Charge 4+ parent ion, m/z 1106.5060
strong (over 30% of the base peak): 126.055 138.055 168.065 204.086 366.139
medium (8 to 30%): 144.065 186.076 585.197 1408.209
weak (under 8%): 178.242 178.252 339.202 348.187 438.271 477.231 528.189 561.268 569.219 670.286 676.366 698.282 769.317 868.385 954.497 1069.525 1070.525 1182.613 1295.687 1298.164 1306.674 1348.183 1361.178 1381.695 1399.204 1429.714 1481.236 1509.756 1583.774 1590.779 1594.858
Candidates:
1. AFEN(HexNAc5Hex4Fuc1)VTDLQWLILDHNLLENSK as its M+1 isotope (probable, 90%)
PTMs: an N-glycan of composition HexNAc5Hex4Fuc1 on N4
Chemical formula: C188H297N35O86
Calculated monoisotopic mass: 4420.9943 Da
Explained intensity: 80%
Bond coverage: 8 of 21
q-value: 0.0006
Source protein: Lumican (LUM, P51884)
Taxon: Homo sapiens
Precursor neutral mass: 4421.995 Da (M+1 peak)
Order not fixed by the main ion series: A1-V5, T6-Q9, W10-L11, H15-L18, N20-K22
Peaks accounted for:
138.055	oxonium HexNAc fragment
144.065	oxonium HexNAc fragment
168.065	oxonium HexNAc-2H2O
186.076	oxonium HexNAc-H2O
204.086	oxonium HexNAc
348.187	y3
366.139	oxonium HexHexNAc
477.231	y4
528.189	oxonium Hex2HexNAc
561.268	b5
954.497	y8
1069.525	y9
1070.525	y9 13C
1182.613	y10
1295.687	y11
1306.674	Y0^2
1408.209	Y1^2
1481.236	Y1+Fuc^2
1509.756	Y2^2
1590.779	Y3^2
1594.858	y13

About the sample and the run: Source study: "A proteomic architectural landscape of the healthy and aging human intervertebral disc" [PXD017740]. The origin of the sample is Homo sapiens. Pulverised disc tissue extracted with 4M GuHCl, ethanol precipitated, reduced/alkylated, trypsin/LysC digested, high-pH reversed-phase fractionated into 4 fractions; nanoLC C18 50 cm, Orbitrap Fusion Lumos, positive DDA, HCD, label-free MaxQuant LFQ. Sample details: material: intervertebral disc; extract: 4M guanidine hydrochloride extract, tryptic peptides; fraction: high pH reversed-phase fraction 2. Proteolysis was carried out with trypsin. Mass spectrometer: Orbitrap Fusion Lumos. Fragmentation method: HCD.